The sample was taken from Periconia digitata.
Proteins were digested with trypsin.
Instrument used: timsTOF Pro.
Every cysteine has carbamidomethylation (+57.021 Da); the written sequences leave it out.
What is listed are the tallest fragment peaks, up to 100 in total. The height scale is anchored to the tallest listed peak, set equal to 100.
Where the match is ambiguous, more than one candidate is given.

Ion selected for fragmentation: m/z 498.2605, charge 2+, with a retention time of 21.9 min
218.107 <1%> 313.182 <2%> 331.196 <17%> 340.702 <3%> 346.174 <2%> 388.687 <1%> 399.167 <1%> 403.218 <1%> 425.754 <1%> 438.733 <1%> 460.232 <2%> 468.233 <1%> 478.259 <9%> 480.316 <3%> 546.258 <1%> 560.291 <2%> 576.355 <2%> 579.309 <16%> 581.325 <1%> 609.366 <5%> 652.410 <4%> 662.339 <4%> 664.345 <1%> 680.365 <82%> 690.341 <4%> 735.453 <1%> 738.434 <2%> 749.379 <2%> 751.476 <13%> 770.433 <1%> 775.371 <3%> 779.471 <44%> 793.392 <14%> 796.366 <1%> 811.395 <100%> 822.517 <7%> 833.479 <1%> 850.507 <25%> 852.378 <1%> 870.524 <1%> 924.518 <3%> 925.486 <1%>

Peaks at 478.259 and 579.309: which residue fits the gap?
The separation is 101.050, consistent with threonine (T) at residue mass 101.048.

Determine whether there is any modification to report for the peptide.
No, none.

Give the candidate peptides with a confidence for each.
ALMTTFPSK - high, 99%

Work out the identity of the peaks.
y7 at 811.40, y6 at 680.37, y3 at 331.20, y5 at 579.31, y7-H2O at 793.39, y4 at 478.26, y6-H2O at 662.34, y3-H2O at 313.18, internal-LMT at 346.17

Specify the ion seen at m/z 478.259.
m/z 478.259 is y4: the last 4 residues (FPSK), charge 1+.

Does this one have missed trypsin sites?
No, none.

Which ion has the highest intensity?
That's y7 at m/z 811.395, in other words the last 7 residues (MTTFPSK), charge 1+.